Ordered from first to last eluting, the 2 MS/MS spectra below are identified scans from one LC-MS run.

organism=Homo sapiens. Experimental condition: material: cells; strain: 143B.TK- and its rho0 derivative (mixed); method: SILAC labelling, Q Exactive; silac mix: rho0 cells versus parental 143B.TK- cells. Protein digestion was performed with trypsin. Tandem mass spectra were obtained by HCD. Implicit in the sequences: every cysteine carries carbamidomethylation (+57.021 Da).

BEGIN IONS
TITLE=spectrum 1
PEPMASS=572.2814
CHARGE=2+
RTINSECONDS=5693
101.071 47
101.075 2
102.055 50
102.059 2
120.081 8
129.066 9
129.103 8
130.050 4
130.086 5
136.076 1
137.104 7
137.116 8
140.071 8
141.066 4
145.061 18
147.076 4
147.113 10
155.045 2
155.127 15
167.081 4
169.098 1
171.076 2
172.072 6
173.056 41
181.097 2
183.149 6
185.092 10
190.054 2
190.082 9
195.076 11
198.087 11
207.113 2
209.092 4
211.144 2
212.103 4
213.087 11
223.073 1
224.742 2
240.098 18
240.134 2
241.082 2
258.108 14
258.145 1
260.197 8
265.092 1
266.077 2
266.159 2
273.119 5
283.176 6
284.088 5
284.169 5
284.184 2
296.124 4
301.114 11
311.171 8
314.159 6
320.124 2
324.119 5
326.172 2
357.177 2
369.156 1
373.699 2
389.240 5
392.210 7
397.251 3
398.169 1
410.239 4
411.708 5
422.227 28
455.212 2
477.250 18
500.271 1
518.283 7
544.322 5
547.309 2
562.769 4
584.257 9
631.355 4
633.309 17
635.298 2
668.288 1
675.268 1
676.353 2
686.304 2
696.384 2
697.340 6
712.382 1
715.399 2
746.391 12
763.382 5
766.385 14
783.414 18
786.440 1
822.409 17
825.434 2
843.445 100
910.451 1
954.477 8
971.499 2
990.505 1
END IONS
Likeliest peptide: (carb)-EQPLDEELK (prob. 99%)
Explained intensity: 55% | Measured neutral mass: 1142.548 Da | Order taken from the database: none
Fragment matches: 147.113 y1, 260.197 y2, 389.240 y3, 518.283 y4, 633.309 y5, 746.391 y6, 373.699 y6²⁺, 843.445 y7, 422.227 y7²⁺, 971.499 y8, 173.056 b1, 301.114 b2, 398.169 b3, 129.103 y1-H2O, 130.086 y1-NH3, 500.271 y4-H2O, 825.434 y7-H2O, 954.477 y8-NH3, 477.250 y8-H2O²⁺, 284.088 b2-NH3, 145.061 a1, 273.119 a2, 326.172 PLD internal, 455.212 PLDE internal, 584.257 PLDEE internal, 697.340 PLDEEL internal, 101.071 Q immonium, 102.055 E immonium

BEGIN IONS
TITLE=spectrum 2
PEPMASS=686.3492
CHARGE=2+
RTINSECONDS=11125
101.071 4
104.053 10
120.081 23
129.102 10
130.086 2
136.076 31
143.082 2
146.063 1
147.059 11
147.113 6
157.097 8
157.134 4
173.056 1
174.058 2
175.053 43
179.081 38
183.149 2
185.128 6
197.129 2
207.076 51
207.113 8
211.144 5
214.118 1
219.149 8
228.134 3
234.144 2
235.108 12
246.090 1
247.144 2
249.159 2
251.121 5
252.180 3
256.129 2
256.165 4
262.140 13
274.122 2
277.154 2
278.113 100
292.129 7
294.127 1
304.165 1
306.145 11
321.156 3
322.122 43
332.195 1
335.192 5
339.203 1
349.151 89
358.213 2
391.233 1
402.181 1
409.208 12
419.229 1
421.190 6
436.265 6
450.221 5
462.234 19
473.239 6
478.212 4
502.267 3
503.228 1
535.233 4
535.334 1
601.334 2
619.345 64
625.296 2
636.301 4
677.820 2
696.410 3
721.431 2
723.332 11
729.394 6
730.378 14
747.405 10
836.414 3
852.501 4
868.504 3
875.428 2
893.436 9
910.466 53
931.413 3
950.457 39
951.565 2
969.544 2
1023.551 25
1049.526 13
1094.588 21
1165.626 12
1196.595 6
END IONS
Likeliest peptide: (carb)-YAALYQPLFDK (prob. 99%)
Explained intensity: 68% | Measured neutral mass: 1370.684 Da | Order taken from the database: P7-L8
Fragment matches: 147.113 y1, 262.140 y2, 409.208 y3, 619.345 y5, 747.405 y6, 910.466 y7, 1023.551 y8, 1094.588 y9, 1165.626 y10, 207.076 b1, 278.113 b2, 349.151 b3, 462.234 b4, 625.296 b5, 129.102 y1-H2O, 130.086 y1-NH3, 601.334 y5-H2O, 729.394 y6-H2O, 730.378 y6-NH3, 893.436 y7-NH3, 179.081 a1, 321.156 a3, 143.082 AA internal, 157.134 AL-CO internal, 183.149 PL-CO internal, 185.128 AL internal, 211.144 PL internal, 249.159 LY-CO internal, 256.165 AAL internal, 277.154 LY internal, 292.129 YQ internal, 339.203 QPL internal, 358.213 PLF internal, 419.229 AALY internal, 473.239 PLFD internal, 502.267 LYQP internal, 101.071 Q immonium, 120.081 F immonium, 136.076 Y immonium